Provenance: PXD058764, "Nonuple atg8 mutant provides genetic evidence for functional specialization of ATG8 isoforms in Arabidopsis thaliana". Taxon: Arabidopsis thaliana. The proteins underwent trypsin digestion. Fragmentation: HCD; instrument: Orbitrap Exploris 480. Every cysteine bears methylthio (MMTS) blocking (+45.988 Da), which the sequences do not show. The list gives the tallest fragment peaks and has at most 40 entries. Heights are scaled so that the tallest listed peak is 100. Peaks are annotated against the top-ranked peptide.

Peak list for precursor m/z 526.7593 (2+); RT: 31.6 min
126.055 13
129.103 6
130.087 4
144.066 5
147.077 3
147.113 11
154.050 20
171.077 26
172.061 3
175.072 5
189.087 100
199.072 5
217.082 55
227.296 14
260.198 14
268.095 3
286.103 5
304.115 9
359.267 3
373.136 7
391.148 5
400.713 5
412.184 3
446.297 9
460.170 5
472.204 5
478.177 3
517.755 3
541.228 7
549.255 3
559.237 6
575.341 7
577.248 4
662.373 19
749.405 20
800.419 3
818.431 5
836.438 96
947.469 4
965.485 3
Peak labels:
- a2, 189.087
- y8, 836.438
- b2, 217.082
- y7, 749.405
- y6, 662.373
- y2, 260.198
- y1, 147.113
- y4, 446.297
- b3, 304.115
- b4-H2O, 373.136
- y5, 575.341
- y1-H2O, 129.103
- b2-H2O, 199.072
- y8-H2O, 818.431
- SS internal, 175.072
- b5-H2O, 460.170
- b3-H2O, 286.103
- b4, 391.148
- y9-H2O, 947.469
- y1-NH3, 130.087
- SS-CO internal, 147.077
- y3, 359.267
- y9, 965.485
- prec-H2O++, 517.755
- b5, 478.177
Plausible peptides:
#1 SESSSESVLK (99%)
Molecular formula: C42H73N11O20; Share of listed intensity explained: 77%; Bond coverage: 9 of 9; Measured neutral mass: 1051.504 Da; Order not shown by the fragments: none